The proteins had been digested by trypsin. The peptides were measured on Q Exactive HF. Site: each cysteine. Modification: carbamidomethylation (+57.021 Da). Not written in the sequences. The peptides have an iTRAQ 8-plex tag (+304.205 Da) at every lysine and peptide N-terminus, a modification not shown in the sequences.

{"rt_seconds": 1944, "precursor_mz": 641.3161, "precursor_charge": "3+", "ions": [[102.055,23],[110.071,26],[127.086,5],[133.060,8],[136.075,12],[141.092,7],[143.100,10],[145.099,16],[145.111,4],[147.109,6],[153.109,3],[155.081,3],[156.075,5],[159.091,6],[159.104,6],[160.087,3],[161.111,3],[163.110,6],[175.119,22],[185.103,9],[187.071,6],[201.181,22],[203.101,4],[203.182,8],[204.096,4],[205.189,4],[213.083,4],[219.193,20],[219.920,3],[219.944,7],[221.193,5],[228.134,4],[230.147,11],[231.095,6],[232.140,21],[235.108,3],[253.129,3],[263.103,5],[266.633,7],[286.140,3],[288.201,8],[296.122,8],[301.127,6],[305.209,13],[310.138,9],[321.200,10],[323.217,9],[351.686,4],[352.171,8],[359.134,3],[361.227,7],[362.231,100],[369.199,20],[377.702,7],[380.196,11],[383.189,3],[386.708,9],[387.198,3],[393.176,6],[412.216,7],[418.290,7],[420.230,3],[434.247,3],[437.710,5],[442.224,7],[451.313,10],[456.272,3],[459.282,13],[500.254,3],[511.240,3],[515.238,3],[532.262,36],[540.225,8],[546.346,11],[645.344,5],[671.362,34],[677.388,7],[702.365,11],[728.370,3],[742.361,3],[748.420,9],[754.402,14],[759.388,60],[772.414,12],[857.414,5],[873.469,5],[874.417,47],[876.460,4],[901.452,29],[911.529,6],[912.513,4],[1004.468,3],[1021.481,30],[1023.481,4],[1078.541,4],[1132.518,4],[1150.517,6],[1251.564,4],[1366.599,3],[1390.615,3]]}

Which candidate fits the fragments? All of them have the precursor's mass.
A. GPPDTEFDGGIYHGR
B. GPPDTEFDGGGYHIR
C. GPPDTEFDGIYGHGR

Option A: GPPDTEFDGGIYHGR. Matched b and y ions stand at 23 for A, 19 for B and 20 for C.

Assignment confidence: 99%
Identified fragments: 362.23 b1, 759.39 y7, 874.42 y8, 532.26 y4, 671.36 b4, 1021.48 y9, 901.45 b6, 110.07 immonium H, 102.06 immonium E, 175.12 y1, 232.14 y2, 369.20 y3, 754.40 b5-H2O, 459.28 b2, 305.21 tag ion, 136.08 immonium Y, 772.41 b5, 380.20 y7++, 702.37 y6, 185.10 y3++, 310.14 internal-PPD, 540.23 internal-PPDTE, 352.17 y3-NH3, 266.63 y4++, 1150.52 y10, 231.10 internal-TE, 301.13 internal-YH, 645.34 y5, 437.71 y8++, 263.10 internal-FD, 228.13 internal-GGI, 1132.52 y10-H2O, 351.69 y6++, 203.10 internal-TE-CO, 1251.56 y11, 742.36 y7-NH3, 1004.47 y9-NH3, 511.24 y9++, 515.24 y4-NH3, 1366.60 y12, 235.11 internal-FD-CO